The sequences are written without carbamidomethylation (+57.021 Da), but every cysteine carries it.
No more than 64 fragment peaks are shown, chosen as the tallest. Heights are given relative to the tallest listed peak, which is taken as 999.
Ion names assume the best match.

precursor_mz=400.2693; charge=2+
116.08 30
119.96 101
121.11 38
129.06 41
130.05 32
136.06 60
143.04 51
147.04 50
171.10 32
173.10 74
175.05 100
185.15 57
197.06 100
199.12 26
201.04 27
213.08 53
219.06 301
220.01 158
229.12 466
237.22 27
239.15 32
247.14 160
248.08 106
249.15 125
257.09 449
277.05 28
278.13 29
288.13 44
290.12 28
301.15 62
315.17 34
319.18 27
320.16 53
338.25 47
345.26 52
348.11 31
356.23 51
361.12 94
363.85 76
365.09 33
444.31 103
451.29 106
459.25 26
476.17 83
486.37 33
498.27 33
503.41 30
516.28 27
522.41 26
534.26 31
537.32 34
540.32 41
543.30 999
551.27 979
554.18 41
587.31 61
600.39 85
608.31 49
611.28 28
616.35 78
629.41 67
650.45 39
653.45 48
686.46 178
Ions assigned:
129.06	y1-18
147.04	y1
229.12	a2
239.15	b2-18
257.09	b2
338.25	b3-18
345.26	y3
356.23	b3
444.31	y4
543.30	y5
554.18	b5
653.45	b6
686.46	y6
Best match: IE(+14.02)VVVVK [strong, 90%]
Mods: methylation on E2
Chemical formula: C38H70N8O10
Monoisotopic mass: 798.5215 Da
Backbone bonds with an ion: 6 of 6
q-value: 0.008
Protein's organism: Leishmania donovani

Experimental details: The sample under study is from Leishmania donovani. The sample: strain: HU3; material: promastigote cells; time: mid-logarithmic growth phase; medium: RPMI with 10% fetal bovine serum and hemin. The proteins underwent trypsin digestion. Instrument used: LTQ Orbitrap Velos. Low-resolution MS/MS; allow 0.5 m/z on fragment masses.